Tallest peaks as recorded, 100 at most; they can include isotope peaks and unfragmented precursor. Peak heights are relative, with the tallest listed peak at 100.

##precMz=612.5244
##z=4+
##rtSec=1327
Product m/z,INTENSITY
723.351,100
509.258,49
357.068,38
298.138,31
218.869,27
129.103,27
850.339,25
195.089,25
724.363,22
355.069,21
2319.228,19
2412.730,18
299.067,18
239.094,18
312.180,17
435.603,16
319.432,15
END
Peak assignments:
723.35  y6
509.26  b4
298.14  int(PAE)
312.18  y2
What it could be: {"RQSHPM[Oxidation]DGTGASPAEADPNAEHR": "tentative"}

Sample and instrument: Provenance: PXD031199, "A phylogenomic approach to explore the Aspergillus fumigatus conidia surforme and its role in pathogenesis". Enzyme used for proteolysis: trypsin. Recorded on Q Exactive HF.